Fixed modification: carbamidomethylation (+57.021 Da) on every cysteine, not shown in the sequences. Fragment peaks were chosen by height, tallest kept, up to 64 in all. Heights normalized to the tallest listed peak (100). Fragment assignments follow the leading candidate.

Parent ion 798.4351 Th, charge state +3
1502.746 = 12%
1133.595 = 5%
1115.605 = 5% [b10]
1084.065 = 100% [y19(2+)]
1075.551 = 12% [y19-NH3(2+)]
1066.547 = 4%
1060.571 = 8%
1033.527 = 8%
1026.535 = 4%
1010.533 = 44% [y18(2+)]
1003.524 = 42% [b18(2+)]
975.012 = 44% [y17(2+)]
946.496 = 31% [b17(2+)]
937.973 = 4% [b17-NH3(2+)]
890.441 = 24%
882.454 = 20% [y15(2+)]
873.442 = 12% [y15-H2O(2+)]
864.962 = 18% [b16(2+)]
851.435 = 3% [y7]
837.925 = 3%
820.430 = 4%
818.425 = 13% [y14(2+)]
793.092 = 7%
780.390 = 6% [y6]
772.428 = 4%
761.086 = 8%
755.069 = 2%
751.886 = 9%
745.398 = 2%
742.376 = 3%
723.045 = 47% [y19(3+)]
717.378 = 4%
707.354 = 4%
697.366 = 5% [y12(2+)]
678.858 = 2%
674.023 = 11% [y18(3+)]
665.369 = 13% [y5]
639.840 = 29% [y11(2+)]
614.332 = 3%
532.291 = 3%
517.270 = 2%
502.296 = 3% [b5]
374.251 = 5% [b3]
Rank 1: LIFAGKQLEDGRTLADYNIQK
P(correct): 0.99
Runners-up: nothing close
Mods: none
Chemical formula: C107H173N29O33
Error: +3.5 ppm
Intensity explained: 79%

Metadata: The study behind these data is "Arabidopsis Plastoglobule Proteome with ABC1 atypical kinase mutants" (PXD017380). Taxon: Arabidopsis thaliana. Sample details: strain: Col-0; time: 2.5 weeks growth; medium: soil, 16 hour photoperiod. Digestion: trypsin. What were the spectra measured on? Q Exactive.